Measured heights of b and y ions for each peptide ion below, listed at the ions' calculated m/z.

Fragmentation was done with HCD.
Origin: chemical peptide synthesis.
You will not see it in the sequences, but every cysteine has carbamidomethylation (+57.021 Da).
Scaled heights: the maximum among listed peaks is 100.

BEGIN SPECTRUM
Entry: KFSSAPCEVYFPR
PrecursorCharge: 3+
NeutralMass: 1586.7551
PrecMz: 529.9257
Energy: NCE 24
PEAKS
175.12 (2%) <y1>
272.17 (13%) <y2>
276.17 (2%) <b2>
291.66 (7%) <y4²⁺>
309.67 (3%) <b6²⁺>
341.19 (5%) <y5²⁺>
363.20 (1%) <b3>
389.68 (5%) <b7²⁺>
419.24 (29%) <y3>
450.23 (2%) <b4>
454.20 (13%) <b8²⁺>
485.73 (2%) <y7²⁺>
503.74 (6%) <b9²⁺>
521.27 (44%) <b5>
534.25 (31%) <y8²⁺>
582.30 (100%) <y4>
618.32 (9%) <b6>
681.37 (32%) <y5>
778.36 (11%) <b7>
810.41 (20%) <y6>
907.40 (38%) <b8>
970.45 (4%) <y7>
1006.47 (10%) <b9>
END SPECTRUM

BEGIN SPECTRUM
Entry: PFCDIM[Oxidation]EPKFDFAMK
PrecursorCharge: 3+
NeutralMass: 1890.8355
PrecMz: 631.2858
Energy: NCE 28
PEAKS
147.11 (26%) <y1>
245.13 (32%) <b2>
278.15 (20%) <y2>
349.19 (5%) <y3>
405.16 (12%) <b3>
492.25 (22%) <y8²⁺>
496.26 (26%) <y4>
520.19 (13%) <b4>
630.29 (8%) <y10²⁺>
633.27 (11%) <b5>
686.84 (17%) <y11²⁺>
698.80 (10%) <b11²⁺>
744.35 (28%) <y12²⁺>
758.35 (10%) <y6>
824.36 (100%) <y13²⁺>
886.45 (14%) <y7>
897.90 (82%) <y14²⁺>
983.50 (23%) <y8>
1112.54 (8%) <y9>
1259.58 (5%) <y10>
END SPECTRUM

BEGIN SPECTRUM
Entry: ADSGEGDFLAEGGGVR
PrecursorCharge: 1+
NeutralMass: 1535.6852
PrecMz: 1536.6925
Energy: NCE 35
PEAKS
175.12 (22%) <y1>
187.07 (2%) <b2>
274.10 (2%) <b3>
274.19 (3%) <y2>
331.21 (4%) <y3>
388.23 (4%) <y4>
445.25 (52%) <y5>
460.17 (3%) <b5>
574.29 (5%) <y6>
632.22 (7%) <b7>
645.33 (6%) <y7>
758.42 (6%) <y8>
779.28 (8%) <b8>
892.37 (5%) <b9>
905.48 (100%) <y9>
963.41 (3%) <b10>
1020.51 (3%) <y10>
1077.53 (24%) <y11>
1206.57 (1%) <y12>
1263.60 (5%) <y13>
1350.63 (79%) <y14>
END SPECTRUM

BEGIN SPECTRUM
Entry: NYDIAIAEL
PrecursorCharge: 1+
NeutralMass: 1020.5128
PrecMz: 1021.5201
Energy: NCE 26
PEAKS
132.10 (5%) <y1>
278.11 (23%) <b2>
332.18 (4%) <y3>
393.14 (34%) <b3>
506.22 (31%) <b4>
577.26 (100%) <b5>
690.35 (36%) <b6>
761.38 (41%) <b7>
890.43 (26%) <b8>
END SPECTRUM

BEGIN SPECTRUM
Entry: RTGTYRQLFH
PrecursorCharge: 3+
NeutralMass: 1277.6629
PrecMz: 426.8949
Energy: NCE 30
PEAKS
156.08 (100%) <y1>
258.16 (1%) <b2>
303.15 (13%) <y2>
315.18 (3%) <b3>
368.20 (14%) <b6²⁺>
416.23 (10%) <b4>
432.23 (31%) <y6²⁺>
488.77 (45%) <b8²⁺>
511.26 (3%) <y8²⁺>
544.29 (4%) <y4>
561.79 (5%) <y9²⁺>
562.30 (86%) <b9²⁺>
579.29 (4%) <b5>
976.53 (2%) <b8>
1122.57 (2%) <y9>
END SPECTRUM

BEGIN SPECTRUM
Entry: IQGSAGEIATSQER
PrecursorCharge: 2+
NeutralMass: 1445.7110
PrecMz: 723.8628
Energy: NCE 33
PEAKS
175.12 (9%) <y1>
242.15 (48%) <b2>
299.17 (14%) <b3>
304.16 (3%) <y2>
386.20 (5%) <b4>
432.22 (4%) <y3>
457.24 (2%) <b5>
519.25 (14%) <y4>
603.29 (2%) <y12²⁺>
620.30 (25%) <y5>
643.30 (4%) <b7>
667.32 (6%) <y13²⁺>
691.34 (52%) <y6>
756.39 (1%) <b8>
804.42 (36%) <y7>
933.46 (11%) <y8>
990.49 (47%) <y9>
1061.52 (24%) <y10>
1148.55 (13%) <y11>
1205.58 (100%) <y12>
1333.63 (3%) <y13>
END SPECTRUM